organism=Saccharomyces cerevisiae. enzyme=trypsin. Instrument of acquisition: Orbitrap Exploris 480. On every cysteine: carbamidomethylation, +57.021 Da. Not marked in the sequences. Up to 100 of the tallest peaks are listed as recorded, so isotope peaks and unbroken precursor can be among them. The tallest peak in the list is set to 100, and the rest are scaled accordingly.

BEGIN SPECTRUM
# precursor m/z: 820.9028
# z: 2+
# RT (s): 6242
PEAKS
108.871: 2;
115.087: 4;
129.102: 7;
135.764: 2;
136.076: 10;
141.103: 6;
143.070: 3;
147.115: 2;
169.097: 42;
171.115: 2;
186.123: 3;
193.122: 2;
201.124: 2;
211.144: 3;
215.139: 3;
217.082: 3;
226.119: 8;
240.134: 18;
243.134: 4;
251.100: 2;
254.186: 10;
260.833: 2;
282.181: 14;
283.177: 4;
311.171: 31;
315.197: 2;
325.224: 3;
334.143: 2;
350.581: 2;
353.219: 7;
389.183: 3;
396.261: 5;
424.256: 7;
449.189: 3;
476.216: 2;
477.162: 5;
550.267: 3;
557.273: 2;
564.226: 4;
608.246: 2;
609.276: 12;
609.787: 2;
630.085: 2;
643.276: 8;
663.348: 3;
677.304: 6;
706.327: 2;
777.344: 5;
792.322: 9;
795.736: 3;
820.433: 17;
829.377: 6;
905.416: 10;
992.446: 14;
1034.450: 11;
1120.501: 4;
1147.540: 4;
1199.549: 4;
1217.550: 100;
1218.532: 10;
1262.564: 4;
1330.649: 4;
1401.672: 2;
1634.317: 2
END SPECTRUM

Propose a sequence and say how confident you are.
AAPAIPQYSVSDYMK
Posterior probability: 98%
Runners-up: n/a

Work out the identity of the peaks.
m/z 147.115: y_1
m/z 643.276: y_5
m/z 829.377: y_7
m/z 992.446: y_8
m/z 1120.501: y_9
m/z 1217.550: y_10
m/z 609.276: y_10^2+
m/z 1330.649: y_11
m/z 1401.672: y_12
m/z 240.134: b_3
m/z 311.171: b_4
m/z 424.256: b_5
m/z 129.102: y_1-H2O
m/z 1199.549: y_10-H2O
m/z 115.087: a_2
m/z 283.177: a_4
m/z 396.261: a_5
m/z 141.103: AP-CO internal
m/z 169.097: AP internal
m/z 211.144: IP internal
m/z 226.119: PQ internal
m/z 282.181: PAI internal
m/z 353.219: APAI internal
m/z 389.183: PQY internal
m/z 476.216: PQYS internal
m/z 136.076: Imm-Y